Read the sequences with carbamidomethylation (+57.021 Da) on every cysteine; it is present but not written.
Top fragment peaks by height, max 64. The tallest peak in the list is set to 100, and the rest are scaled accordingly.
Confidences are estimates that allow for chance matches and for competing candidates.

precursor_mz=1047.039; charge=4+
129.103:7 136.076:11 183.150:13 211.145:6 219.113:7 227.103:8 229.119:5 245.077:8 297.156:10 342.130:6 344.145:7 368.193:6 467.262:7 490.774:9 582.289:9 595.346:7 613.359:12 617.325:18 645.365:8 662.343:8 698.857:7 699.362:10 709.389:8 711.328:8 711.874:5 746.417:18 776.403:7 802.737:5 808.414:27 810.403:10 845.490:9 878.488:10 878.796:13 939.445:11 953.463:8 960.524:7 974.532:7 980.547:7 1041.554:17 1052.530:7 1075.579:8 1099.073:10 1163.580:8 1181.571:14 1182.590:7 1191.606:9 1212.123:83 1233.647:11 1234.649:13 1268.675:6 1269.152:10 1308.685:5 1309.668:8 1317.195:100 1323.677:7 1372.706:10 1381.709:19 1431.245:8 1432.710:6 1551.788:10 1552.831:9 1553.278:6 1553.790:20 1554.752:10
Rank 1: EIKIEPAQAVDEVEPLPEDYYTRPVNLTEVTTLQQR with an M+1 precursor (prob. 0.90)
Mods: none
Elemental formula: C185H295N47O63
Calculated monoisotopic mass: 4183.1325 Da
From protein: Dynactin subunit 4 (DCTN4, Q9UJW0)
Taxon: Homo sapiens
Precursor neutral mass: 4184.127 Da (M+1 peak)
Labelled peaks: 136.076 is immonium Y, 183.150 is int(PL-CO), 211.145 is int(PL), 227.103 is int(EP), 229.119 is int(EV), 245.077 is int(DE), 297.156 is int(PAQ), 342.130 is int(PED), 344.145 is int(VDE), 368.193 is int(PAQA), 467.262 is int(PAQAV), 490.774 is b9++, 582.289 is int(PAQAVD), 595.346 is b5-H2O+, 613.359 is b5+, 645.365 is y5+, 662.343 is b12++, 711.874 is b13++, 746.417 is y6+, 776.403 is b14++, 808.414 is y20+++, 845.490 is y7+, 878.488 is y15++, 974.532 is y8+, 980.547 is b9+, 1041.554 is y17++, 1075.579 is y9+, 1099.073 is y18++, 1163.580 is y19++, 1212.123 is y20++, 1268.675 is y21++, 1308.685 is y22-NH3++, 1317.195 is y22++, 1323.677 is b12+, 1372.706 is y23-H2O++, 1381.709 is y23++, 1431.245 is y24++, 1432.710 is b25-H2O++, 1551.788 is b14+, 1553.278 is y26++, 1553.790 is y26++ 13C

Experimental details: The sample was obtained from Homo sapiens. Proteins were digested with trypsin. Tandem mass spectra were obtained by HCD.